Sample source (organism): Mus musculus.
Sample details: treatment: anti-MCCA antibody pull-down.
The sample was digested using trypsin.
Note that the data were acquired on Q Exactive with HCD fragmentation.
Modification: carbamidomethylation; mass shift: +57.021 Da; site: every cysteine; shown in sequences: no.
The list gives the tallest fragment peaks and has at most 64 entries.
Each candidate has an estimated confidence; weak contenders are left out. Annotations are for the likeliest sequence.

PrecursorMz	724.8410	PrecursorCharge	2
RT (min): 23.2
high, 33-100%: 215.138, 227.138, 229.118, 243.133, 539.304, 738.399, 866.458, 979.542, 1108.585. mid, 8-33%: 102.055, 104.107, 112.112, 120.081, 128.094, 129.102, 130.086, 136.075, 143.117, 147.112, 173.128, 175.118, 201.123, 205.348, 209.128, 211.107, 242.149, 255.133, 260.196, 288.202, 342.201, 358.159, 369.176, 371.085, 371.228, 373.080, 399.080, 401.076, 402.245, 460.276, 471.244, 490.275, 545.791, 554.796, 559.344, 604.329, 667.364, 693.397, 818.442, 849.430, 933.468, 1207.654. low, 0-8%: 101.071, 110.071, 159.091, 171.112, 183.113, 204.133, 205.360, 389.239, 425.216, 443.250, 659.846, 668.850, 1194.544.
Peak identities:
102.055  imm. E
129.102  y1-18
130.086  y1-17
147.112  y1
227.138  a2
255.133  b2
260.196  y2
369.176  b3
371.228  y3-18
389.239  y3
443.250  y4-17
460.276  y4
559.344  y5
818.442  y7
933.468  y8
1194.544  y10
Interpretation: [+26.0157]-DLNM[+15.9949]DCVVAEIK (80%); or anything else (20%)